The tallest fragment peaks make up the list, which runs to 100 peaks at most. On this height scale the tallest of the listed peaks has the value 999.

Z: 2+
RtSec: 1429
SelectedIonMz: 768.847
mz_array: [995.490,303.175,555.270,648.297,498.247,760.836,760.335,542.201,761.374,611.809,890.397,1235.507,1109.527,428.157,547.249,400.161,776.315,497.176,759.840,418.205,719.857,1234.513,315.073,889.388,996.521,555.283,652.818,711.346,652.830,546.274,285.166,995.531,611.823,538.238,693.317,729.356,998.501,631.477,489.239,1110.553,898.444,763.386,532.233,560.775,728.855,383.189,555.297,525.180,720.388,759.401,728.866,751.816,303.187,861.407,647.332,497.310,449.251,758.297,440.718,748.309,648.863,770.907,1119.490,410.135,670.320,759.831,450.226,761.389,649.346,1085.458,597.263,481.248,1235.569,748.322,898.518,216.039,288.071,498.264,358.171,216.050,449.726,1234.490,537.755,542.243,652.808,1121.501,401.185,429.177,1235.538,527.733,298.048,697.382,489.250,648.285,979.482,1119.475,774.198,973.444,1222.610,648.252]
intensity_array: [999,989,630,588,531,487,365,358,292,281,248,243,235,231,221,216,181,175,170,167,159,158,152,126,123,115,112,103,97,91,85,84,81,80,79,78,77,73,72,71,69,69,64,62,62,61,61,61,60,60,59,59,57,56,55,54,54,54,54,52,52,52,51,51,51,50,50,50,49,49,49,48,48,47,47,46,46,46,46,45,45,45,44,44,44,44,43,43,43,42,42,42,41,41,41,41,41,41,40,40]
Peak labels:
* 303.175 = y2
* 418.205 = y3
* 547.249 = y4
* 648.297 = y5
* 761.374 = y6
* 898.444 = y7
* 449.726 = y7 2+
* 995.490 = y8
* 498.247 = y8 2+
* 1109.527 = y9
* 555.270 = y9 2+
* 1222.610 = y10
* 611.809 = y10 2+
* 647.332 = y11 2+
* 315.073 = b2
* 428.157 = b3
* 542.201 = b4
* 776.315 = b6
* 889.388 = b7
* 1119.490 = b9
* 1234.513 = b10
* 285.166 = y2-H2O
* 401.185 = y3-NH3
* 440.718 = y7-H2O 2+
* 489.239 = y8-H2O 2+
* 546.274 = y9-H2O 2+
* 525.180 = b4-NH3
* 758.297 = b6-H2O
* 216.039 = a1
* 400.161 = a3
* 748.322 = a6
* 861.407 = a7
* 719.857 = parent-H3PO4 2+
* 759.840 = parent-H2O 2+
* 760.335 = parent-NH3 2+
* 449.251 = int(PHLT)
* 693.317 = int(PHLTED)
* 450.226 = y7 2+ iso1
* 760.836 = parent-NH3 2+ iso1
Likeliest peptide: Y[Phospho]AINPHLTEDQR
Match confidence: 99%
Mods: phosphorylation on Y1; Theoretical neutral mass: 1535.6770 Da; Explained intensity: 68%; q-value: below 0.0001; Protein match: RNA-binding protein NOB1 (NOB1, Q9ULX3); Location: 334-345; Taxon: Homo sapiens; Measured neutral mass: 1535.679 Da; Residues the ladder does not order: Q11-R12

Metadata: Species of origin: Homo sapiens. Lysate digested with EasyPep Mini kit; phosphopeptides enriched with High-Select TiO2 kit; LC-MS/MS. Sample details: strain: HEK293T; material: cell lysate; extract: TiO2 phosphopeptide enrichment. Proteins were subjected to digestion with trypsin.